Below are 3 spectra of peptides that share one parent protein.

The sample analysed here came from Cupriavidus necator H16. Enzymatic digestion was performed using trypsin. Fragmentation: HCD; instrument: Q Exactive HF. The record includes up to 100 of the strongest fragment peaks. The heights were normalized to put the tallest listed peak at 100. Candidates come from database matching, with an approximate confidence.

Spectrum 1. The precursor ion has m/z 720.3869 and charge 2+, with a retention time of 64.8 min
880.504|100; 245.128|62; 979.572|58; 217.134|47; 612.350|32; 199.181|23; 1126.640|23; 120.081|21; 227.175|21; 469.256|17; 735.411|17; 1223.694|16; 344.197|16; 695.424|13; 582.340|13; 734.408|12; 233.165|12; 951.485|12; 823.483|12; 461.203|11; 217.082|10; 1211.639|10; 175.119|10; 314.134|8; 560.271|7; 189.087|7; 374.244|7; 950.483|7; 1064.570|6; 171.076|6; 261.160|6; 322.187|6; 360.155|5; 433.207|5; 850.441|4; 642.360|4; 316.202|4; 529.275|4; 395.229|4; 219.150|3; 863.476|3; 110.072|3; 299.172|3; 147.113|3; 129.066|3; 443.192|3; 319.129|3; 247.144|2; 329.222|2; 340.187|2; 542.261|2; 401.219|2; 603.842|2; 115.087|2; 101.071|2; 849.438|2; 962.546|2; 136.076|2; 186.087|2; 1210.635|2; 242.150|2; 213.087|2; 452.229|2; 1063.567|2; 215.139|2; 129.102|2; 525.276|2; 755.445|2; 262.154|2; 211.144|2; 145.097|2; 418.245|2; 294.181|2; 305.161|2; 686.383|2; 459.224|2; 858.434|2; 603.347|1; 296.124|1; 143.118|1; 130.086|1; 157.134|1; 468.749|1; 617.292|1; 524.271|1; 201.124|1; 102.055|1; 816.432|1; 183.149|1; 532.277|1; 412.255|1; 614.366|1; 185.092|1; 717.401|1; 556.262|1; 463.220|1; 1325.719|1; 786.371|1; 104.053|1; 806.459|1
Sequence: TDPFVGQLIFFR
Reliability: 99%
Identified fragments:
* 175.119 = y1
* 322.187 = y2
* 469.256 = y3
* 582.340 = y4
* 695.424 = y5
* 823.483 = y6
* 880.504 = y7
* 979.572 = y8
* 1126.640 = y9
* 1223.694 = y10
* 612.350 = y10++
* 217.082 = b2
* 314.134 = b3
* 461.203 = b4
* 560.271 = b5
* 617.292 = b6
* 858.434 = b8
* 305.161 = y2-NH3
* 452.229 = y3-NH3
* 806.459 = y6-NH3
* 863.476 = y7-NH3
* 962.546 = y8-NH3
* 603.842 = y10-NH3++
* 296.124 = b3-H2O
* 443.192 = b4-H2O
* 542.261 = b5-H2O
* 189.087 = a2
* 433.207 = a4
* 532.277 = a5
* 185.092 = int. DP-CO
* 186.087 = int. GQ
* 199.181 = int. LI-CO
* 213.087 = int. DP
* 217.134 = int. PF-CO
* 219.150 = int. FV-CO
* 227.175 = int. LI
* 233.165 = int. IF-CO
* 242.150 = int. QL
* 245.128 = int. PF
* 247.144 = int. FV
* 261.160 = int. IF
* 299.172 = int. GQL
* 344.197 = int. PFV
* 360.155 = int. DPF
* 374.244 = int. LIF
* 401.219 = int. PFVG
* 412.255 = int. GQLI
* 459.224 = int. DPFV
* 529.275 = int. PFVGQ
* 642.360 = int. PFVGQL
* 101.071 = Q immonium
* 120.081 = F immonium

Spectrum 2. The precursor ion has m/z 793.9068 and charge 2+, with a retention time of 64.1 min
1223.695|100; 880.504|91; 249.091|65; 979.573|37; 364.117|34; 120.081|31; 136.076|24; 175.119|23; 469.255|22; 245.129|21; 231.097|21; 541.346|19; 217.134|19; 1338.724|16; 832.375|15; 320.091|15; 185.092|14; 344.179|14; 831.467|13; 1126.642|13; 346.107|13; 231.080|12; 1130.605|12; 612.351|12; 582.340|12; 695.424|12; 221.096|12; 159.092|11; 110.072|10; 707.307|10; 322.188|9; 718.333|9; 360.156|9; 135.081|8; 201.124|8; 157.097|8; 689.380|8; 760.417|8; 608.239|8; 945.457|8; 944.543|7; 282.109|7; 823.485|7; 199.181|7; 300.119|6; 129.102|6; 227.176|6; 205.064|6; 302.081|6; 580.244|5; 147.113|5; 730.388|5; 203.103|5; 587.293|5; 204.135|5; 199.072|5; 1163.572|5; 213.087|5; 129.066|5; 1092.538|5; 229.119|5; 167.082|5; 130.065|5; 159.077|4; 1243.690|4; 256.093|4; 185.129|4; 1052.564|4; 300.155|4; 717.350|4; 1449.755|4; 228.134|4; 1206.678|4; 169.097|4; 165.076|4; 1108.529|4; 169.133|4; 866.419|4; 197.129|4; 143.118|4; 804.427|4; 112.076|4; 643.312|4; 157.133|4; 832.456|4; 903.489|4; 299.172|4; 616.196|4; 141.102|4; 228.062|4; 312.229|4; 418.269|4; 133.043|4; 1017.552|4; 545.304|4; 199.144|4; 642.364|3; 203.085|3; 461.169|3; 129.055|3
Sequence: M[Oxidation]TDPFVGQLIFFR
Reliability: 99%
Identified fragments:
* 175.119 = y1
* 322.188 = y2
* 469.255 = y3
* 582.340 = y4
* 695.424 = y5
* 823.485 = y6
* 880.504 = y7
* 979.573 = y8
* 1126.642 = y9
* 1223.695 = y10
* 612.351 = y10++
* 1338.724 = y11
* 249.091 = b2
* 364.117 = b3
* 461.169 = b4
* 608.239 = b5
* 707.307 = b6
* 1206.678 = y10-NH3
* 185.092 = b2-CH4SO
* 231.080 = b2-H2O
* 300.119 = b3-CH4SO
* 346.107 = b3-H2O
* 643.312 = b6-CH4SO
* 221.096 = a2
* 580.244 = a5
* 129.102 = int. VG-CO
* 157.097 = int. VG
* 199.181 = int. LI-CO
* 213.087 = int. DP
* 217.134 = int. PF-CO
* 227.176 = int. LI
* 245.129 = int. PF
* 299.172 = int. GQL
* 360.156 = int. DPF
* 642.364 = int. PFVGQL
* 120.081 = F immonium

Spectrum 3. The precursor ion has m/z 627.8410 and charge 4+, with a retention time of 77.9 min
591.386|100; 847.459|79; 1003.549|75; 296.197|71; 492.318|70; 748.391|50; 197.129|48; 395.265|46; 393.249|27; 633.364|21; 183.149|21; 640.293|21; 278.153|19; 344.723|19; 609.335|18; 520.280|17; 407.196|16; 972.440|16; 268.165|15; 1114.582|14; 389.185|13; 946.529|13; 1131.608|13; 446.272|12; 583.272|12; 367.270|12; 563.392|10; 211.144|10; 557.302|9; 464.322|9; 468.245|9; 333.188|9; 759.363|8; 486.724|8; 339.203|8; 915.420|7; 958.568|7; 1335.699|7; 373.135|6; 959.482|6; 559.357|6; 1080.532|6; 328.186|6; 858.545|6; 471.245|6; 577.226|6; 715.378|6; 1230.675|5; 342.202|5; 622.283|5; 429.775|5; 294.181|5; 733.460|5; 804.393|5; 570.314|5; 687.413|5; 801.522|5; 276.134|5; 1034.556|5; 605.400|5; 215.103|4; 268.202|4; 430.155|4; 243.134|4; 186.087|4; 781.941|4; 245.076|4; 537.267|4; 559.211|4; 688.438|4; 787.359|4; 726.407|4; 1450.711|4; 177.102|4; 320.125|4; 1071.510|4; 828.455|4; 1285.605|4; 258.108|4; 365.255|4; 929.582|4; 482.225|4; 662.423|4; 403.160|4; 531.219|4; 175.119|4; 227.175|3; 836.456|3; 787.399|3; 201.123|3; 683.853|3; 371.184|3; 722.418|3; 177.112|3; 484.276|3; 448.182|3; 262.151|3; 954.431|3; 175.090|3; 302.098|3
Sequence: PVPVVVPIGAEDGFQGVVDLLEMK
Reliability: 99%
Identified fragments:
* 278.153 = y2
* 407.196 = y3
* 520.280 = y4
* 633.364 = y5
* 748.391 = y6
* 847.459 = y7
* 946.529 = y8
* 1003.549 = y9
* 1131.608 = y10
* 1335.699 = y12
* 959.482 = y18++
* 197.129 = b2
* 294.181 = b3
* 393.249 = b4
* 492.318 = b5
* 591.386 = b6
* 688.438 = b7
* 801.522 = b8
* 858.545 = b9
* 929.582 = b10
* 1230.675 = b13
* 389.185 = y3-H2O
* 1114.582 = y10-NH3
* 557.302 = y10-H2O++
* 365.255 = a4
* 464.322 = a5
* 563.392 = a6
* 183.149 = int. PI-CO
* 186.087 = int. QG
* 211.144 = int. PI
* 215.103 = int. VD
* 227.175 = int. LL
* 243.134 = int. LE
* 245.076 = int. ED
* 258.108 = int. GAE
* 268.165 = int. PIG
* 276.134 = int. FQ
* 296.197 = int. VPV
* 302.098 = int. EDG
* 320.125 = int. DGF
* 328.186 = int. VDL
* 339.203 = int. PIGA
* 342.202 = int. DLL
* 373.135 = int. GAED
* 395.265 = int. VPVV
* 448.182 = int. DGFQ
* 468.245 = int. PIGAE
* 471.245 = int. DLLE
* 583.272 = int. PIGAED
* 605.400 = int. PVVVPI

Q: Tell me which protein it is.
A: Elongation factor G (fusA, Q0K611).

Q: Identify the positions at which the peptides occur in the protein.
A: PVPVVVPIGAEDGFQGVVDLLEMK (166-189), MTDPFVGQLIFFR (325-337), TDPFVGQLIFFR (326-337).

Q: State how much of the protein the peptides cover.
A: The protein has 702 residues and they cover 37 of them (5%).